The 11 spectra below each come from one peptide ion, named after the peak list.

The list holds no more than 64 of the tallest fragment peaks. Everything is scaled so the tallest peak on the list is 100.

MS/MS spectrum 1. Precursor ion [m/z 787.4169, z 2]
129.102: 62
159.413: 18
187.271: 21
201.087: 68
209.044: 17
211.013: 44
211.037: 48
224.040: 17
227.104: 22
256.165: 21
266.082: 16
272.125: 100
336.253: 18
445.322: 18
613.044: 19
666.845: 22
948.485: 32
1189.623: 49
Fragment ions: y8+ = 948.485; y11+ +AAV = 1189.623; b2+ +AE = 201.087; b3+ +A = 272.125; y1-H2O+ = 129.102; int AIA = 256.165
What it could be:
#1 AEAIAAVC[+71.0371]DDVLKGK (highly likely, 90%)

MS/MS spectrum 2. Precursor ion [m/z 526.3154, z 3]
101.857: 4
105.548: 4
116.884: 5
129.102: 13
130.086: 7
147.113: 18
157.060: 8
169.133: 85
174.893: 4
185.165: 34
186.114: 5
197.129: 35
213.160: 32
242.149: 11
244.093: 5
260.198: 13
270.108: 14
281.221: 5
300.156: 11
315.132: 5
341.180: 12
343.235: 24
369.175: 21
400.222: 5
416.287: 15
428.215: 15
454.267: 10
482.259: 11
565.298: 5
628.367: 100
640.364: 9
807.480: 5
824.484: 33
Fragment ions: y1+ +K = 147.113; y2+ +L = 260.198; y4+ +GV = 416.287; y6+ +PD = 628.367; y8+ +PV = 824.484; b2+ +IV = 213.160; b7+ = 640.364; y1-H2O+ = 129.102; y1-NH3+ = 130.086; a2+ = 185.165; int PV-CO = 169.133; int PV = 197.129; int AGL = 242.149; int DAG = 244.093; int PDG = 270.108; int IAD = 300.156; int ADAG = 315.132; int VPDG = 369.175; int PDGVL = 482.259; int PVPDGV = 565.298
What it could be:
#1 IVIADAGLPVPDGVLK (highly likely, 90%)

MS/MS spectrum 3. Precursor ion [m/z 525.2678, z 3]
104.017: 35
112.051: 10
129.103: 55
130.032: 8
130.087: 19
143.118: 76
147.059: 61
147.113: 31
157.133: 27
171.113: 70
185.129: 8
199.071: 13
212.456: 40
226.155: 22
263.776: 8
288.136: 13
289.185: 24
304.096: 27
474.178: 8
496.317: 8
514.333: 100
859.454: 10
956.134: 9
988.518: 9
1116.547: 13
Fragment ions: y1+ +K = 147.113; y3+ +AA = 289.185; y5+ +PK = 514.333; y8+ +TED = 859.454; y10+ +EQ = 1116.547; b2+ +VA = 171.113; y1-H2O+ = 129.103; y1-NH3+ = 130.087; a2+ = 143.118; int AI-CO = 157.133; int AI = 185.129; int PK = 226.155; int IC[+71.0371] = 288.136; int C[+71.0371]E = 304.096; int QTED = 474.178
What it could be:
#1 VAIC[+71.0371]EQTEDPKAAK (highly likely, 90%)

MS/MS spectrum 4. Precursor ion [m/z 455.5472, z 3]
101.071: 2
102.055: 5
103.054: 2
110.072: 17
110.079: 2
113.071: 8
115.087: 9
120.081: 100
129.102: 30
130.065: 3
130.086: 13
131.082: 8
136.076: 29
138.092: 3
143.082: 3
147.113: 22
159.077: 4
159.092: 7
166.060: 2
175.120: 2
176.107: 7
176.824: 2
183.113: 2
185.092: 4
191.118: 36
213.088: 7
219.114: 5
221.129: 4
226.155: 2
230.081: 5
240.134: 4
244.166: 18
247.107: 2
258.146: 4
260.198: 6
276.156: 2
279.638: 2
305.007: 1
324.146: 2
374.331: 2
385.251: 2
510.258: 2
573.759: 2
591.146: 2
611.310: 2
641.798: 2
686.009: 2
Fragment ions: y1+ +K = 147.113; y2+ +E = 276.156; y4+ +AY = 510.258; y5+ +T = 611.310; y9++ = 573.759; b2+ +AF = 219.114; y1-H2O+ = 129.102; y1-NH3+ = 130.086; y2-H2O+ = 258.146; y2-NH3++ = 130.065; a2+ = 191.118; int PD-CO = 185.092; int PD = 213.088; int WH = 324.146; imm. E = 102.055; imm. H = 110.072; imm. F = 120.081; imm. Y = 136.076; imm. W = 159.092
What it could be:
#1 AFPDWHTAYEK (almost certain, 99%)

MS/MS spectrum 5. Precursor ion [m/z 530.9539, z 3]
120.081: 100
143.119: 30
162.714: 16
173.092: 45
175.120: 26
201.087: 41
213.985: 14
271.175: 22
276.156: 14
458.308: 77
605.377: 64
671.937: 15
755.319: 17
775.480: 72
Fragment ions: y1+ +R = 175.120; y4+ +GLL = 458.308; y5+ +F = 605.377; y7+ +GL = 775.480; b2+ +AE = 201.087; y2-NH3+ = 271.175; a2+ = 173.092; imm. F = 120.081
What it could be:
#1 AEASNETIGLFGLLR (highly likely, 90%)

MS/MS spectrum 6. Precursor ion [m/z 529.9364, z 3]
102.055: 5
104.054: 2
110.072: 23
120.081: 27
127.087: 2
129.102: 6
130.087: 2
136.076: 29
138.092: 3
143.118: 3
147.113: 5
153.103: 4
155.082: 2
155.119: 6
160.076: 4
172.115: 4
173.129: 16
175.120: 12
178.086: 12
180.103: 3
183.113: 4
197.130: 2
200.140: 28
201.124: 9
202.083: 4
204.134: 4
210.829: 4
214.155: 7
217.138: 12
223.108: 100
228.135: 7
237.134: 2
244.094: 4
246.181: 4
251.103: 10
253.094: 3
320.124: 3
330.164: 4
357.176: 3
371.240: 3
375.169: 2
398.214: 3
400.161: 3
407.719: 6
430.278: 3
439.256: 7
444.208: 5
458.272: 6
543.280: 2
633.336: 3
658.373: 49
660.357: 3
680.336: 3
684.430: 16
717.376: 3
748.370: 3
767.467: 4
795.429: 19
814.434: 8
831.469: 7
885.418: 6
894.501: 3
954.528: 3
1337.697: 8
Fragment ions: y1+ +R = 175.120; y4+ +AAL = 430.278; y6+ +PM = 658.373; y7+ +H = 795.429; y7++ = 398.214; y8+ +V = 894.501; y12+ = 1337.697; b2+ +SY = 251.103; y12-H2O++ = 660.357; b3-H2O+ = 320.124; a2+ = 223.108; int SL-CO = 173.129; int SL-H2O = 183.113; int SL = 201.124; int VH = 237.134; int EN = 244.094; int SLE = 330.164; int LEN = 357.176; int SLEN = 444.208; imm. E = 102.055; imm. M = 104.054; imm. H = 110.072; imm. Y = 136.076
What it could be:
#1 SYSLENVHPMAALR (highly likely, 90%)

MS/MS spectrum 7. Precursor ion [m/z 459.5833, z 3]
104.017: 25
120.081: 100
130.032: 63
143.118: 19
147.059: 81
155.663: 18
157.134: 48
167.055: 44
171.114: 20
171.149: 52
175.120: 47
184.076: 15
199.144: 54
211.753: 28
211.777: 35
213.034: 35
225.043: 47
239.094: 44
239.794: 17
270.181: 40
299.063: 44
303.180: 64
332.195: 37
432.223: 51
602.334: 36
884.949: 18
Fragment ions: y1+ +R = 175.120; y2+ +Q = 303.180; y3+ +E = 432.223; y5+ +GL = 602.334; b2+ +VV = 199.144; b3+ +A = 270.181; a2+ = 171.149; int VA-CO = 143.118; int VA = 171.114; imm. F = 120.081
What it could be:
#1 VVALFAC[+71.0371]GLEQR (highly likely, 90%)

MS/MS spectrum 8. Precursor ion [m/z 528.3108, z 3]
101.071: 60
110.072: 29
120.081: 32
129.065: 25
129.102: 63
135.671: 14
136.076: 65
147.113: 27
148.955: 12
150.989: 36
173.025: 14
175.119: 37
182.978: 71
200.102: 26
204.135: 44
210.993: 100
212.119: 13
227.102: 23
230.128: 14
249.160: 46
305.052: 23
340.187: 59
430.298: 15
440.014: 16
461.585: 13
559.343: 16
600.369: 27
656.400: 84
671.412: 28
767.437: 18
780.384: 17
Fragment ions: y1+ +K = 147.113; y2+ +G = 204.135; y4+ +LI = 430.298; y5+ +E = 559.343; y6+ +P = 656.400; b6+ = 600.369; b7+ +A = 671.412; y1-H2O+ = 129.102; y7-NH3+ = 767.437; int PEL = 340.187; imm. Q = 101.071
What it could be:
#1 KLSATVAQQPELIGK (almost certain, 99%)

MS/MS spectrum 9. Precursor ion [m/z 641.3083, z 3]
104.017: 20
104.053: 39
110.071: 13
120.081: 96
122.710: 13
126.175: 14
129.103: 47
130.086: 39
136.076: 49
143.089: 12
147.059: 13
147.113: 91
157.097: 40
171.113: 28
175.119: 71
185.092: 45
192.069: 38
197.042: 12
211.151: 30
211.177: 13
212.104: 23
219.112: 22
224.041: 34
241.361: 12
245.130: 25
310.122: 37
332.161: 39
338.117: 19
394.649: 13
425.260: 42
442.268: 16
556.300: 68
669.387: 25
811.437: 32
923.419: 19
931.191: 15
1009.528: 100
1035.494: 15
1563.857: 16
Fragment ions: y1+ +R = 175.119; y3+ +IH = 425.260; y4+ +M = 556.300; y5+ +L = 669.387; y8+ +PNE = 1009.528; b2+ +SP = 185.092; b3+ +F = 332.161; a2+ = 157.097; int PN = 212.104; int PF = 245.130; int C[+71.0371]Y-CO = 310.122; int C[+71.0371]Y = 338.117; imm. M = 104.053; imm. H = 110.071; imm. F = 120.081; imm. Y = 136.076
What it could be:
#1 SPFIC[+71.0371]YMPNELMIHR (highly likely, 90%)

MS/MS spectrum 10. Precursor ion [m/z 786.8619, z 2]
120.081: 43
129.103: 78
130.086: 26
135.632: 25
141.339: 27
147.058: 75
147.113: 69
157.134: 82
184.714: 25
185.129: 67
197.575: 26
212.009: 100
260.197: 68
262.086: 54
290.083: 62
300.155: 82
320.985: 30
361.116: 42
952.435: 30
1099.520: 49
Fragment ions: y1+ +K = 147.113; y2+ +L = 260.197; y8+ = 1099.520; b2+ +IA = 185.129; b3+ +D = 300.155; y1-H2O+ = 129.103; y1-NH3+ = 130.086; a2+ = 157.134; int DC[+71.0371]-CO = 262.086; int DC[+71.0371] = 290.083; int ADC[+71.0371] = 361.116; imm. F = 120.081
What it could be:
#1 IADC[+71.0371]FDYNYHLK (highly likely, 90%)

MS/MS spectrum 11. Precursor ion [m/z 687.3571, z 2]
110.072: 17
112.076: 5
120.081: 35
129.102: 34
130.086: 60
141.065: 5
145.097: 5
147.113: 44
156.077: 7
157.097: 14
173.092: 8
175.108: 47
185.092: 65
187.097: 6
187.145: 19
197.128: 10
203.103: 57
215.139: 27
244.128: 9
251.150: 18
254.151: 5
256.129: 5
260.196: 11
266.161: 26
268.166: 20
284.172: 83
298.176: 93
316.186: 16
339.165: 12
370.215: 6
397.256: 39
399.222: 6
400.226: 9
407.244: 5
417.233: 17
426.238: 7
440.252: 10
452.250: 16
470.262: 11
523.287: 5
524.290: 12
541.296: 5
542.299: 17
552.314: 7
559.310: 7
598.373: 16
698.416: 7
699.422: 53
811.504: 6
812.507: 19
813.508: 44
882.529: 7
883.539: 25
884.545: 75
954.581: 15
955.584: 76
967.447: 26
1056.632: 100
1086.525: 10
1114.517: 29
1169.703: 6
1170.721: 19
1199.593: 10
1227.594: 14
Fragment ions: y1+ +K = 147.113; y2+ +L = 260.196; b8+ = 967.447; b9+ +F = 1114.517; b10+ +L = 1227.594; y1-H2O+ = 129.102; y1-NH3+ = 130.086; a9+ = 1086.525; imm. F = 120.081
What it could be:
#1 (pyro)-QEIEDRVNFLK (highly likely, 90%)

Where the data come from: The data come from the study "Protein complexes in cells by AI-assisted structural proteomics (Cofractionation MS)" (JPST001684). The biological source of the sample is Bacillus subtilis subsp. subtilis str. 168. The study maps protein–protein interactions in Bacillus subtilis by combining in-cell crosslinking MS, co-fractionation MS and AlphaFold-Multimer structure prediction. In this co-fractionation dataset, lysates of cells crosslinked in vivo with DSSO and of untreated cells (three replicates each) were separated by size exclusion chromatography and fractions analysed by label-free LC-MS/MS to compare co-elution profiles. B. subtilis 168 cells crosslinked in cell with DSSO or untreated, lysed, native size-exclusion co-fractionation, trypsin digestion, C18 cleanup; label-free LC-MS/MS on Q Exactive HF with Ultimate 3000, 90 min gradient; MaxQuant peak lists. Protease for the digest: trypsin.